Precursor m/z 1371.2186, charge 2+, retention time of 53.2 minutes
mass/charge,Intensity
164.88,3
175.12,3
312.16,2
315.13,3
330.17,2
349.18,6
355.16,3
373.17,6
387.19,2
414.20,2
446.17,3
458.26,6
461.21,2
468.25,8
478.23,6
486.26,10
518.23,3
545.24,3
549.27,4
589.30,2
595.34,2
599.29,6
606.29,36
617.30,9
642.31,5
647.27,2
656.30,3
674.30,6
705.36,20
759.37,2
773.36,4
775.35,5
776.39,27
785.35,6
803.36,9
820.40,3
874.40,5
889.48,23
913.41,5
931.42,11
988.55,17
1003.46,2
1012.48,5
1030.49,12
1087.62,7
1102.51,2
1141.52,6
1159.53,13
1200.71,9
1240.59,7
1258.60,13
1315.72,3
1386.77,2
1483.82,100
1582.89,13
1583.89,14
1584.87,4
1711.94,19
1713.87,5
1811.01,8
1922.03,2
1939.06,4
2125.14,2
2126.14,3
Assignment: GVDTLMGEQVEVPADLVVLAVGAESSR
Posterior probability: 99%
Modifications: none
Theoretical neutral mass: 2740.3953 Da
Explained intensity: 89%
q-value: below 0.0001
From protein: Heterodisulfide reductase, A subunit (hdrA, Q729E9)
Residues: 473-499
Precursor neutral mass: 2740.423 Da
Order taken from the database: G1-T4, G7-E8
Peak assignments: 175.12 is y1, 312.16 is internal DTL-18, 315.13 is internal GEQ, 330.17 is internal DTL, 349.18 is y3, 355.16 is b4-18, 373.17 is b4, 414.20 is internal GEQV, 446.17 is internal MGEQ, 458.26 is a5, 461.21 is y4-17, 468.25 is b5-18, 478.23 is y4, 486.26 is b5, 549.27 is y5, 599.29 is b6-18, 606.29 is y6, 617.30 is b6, 656.30 is b7-18, 705.36 is y7, 759.37 is y8-17, 776.39 is y8, 785.35 is b8-18, 803.36 is b8, 889.48 is y9, 913.41 is b9-18, 931.42 is b9, 988.55 is y10, 1012.48 is b10-18, 1030.49 is b10, 1087.62 is y11, 1141.52 is b11-18, 1159.53 is b11, 1200.71 is y12, 1240.59 is b12-18, 1258.60 is b12, 1315.72 is y13, 1386.77 is y14, 1483.82 is y15, 1582.89 is y16, 1583.89 is y16 isotope, 1711.94 is y17, 1811.01 is y18, 1922.03 is y19-17, 1939.06 is y19, 2125.14 is y21, 2126.14 is y21 isotope

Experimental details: Species listed for the study: Nitratidesulfovibrio vulgaris str. Hildenborough and Methanococcus maripaludis S2. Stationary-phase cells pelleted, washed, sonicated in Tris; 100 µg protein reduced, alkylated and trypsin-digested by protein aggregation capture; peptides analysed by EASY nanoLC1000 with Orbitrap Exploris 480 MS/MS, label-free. Experimental condition: material: whole cells; medium: CCMA medium, anaerobic, 37 °C; time: stationary phase. The enzyme used for digestion was trypsin. These are HCD spectra acquired on Orbitrap Exploris 480.